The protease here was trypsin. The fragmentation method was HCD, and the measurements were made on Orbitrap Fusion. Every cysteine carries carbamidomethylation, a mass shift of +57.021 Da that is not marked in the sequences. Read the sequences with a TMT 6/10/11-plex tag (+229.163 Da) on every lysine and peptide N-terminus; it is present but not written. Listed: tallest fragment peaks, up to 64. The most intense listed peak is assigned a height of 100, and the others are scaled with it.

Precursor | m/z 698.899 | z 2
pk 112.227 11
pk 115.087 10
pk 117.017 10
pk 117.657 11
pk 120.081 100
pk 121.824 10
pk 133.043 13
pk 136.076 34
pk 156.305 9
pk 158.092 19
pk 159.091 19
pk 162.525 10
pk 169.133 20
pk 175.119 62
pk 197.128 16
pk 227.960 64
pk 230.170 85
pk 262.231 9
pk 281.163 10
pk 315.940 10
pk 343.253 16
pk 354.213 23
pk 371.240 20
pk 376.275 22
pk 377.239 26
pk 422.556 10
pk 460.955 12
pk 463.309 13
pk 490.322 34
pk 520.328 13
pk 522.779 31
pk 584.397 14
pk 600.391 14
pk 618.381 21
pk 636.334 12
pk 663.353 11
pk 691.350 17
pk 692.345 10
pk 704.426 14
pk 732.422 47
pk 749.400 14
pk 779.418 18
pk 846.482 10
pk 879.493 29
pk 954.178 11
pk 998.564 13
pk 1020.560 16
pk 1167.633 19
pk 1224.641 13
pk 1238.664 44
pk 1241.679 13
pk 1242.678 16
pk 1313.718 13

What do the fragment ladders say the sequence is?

Given a precursor m/z of 698.899 and a charge of 2+, the neutral mass equals 1395.783 Da.

The y ladder begins at 19.018 (water plus a proton) and is read from the C-terminus:
y1 175.119: +156.101 = R
y3 371.240: +196.121 = a gap consistent with P + V
y? 779.418: +408.178 = a stretch of undetermined residues
y? 1020.560: +241.142 = a gap consistent with L/I + Q
Beyond the last y ion, up to the whole peptide (MH+): 376.23 = F with the terminal +229.16

b ladder as read from the N-terminus, with a proton (1.007) as the base:
b1 377.239: +376.232 = F with the terminal +229.16
b2 490.322: +113.083 = L/I
b3 618.381: +128.059 = Q
b4 732.422: +114.041 = N
b5 879.493: +147.071 = F

Between the cleavages of b 879.493 and y 371.240, by the precursor mass: 147.06 = F

The steps fix FLQNFF(196.121 Da)R, where a mass stands for residues that they leave open. Any L could be I.

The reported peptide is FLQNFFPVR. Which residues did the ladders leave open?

PV weighs 196.121, for the gap of 196.121.
Its calculated mass is 1395.787 Da, and the precursor gives 1395.783.

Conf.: 99%
Fragment ions: [(120.08, "imm F"), (158.09, "y1-NH3"), (175.12, "y1"), (230.17, "cleaved tag"), (354.21, "y3-NH3"), (371.24, "y3"), (377.24, "b1"), (490.32, "b2"), (618.38, "b3"), (704.43, "a4"), (732.42, "b4"), (779.42, "y6"), (879.49, "b5"), (1020.56, "y8")]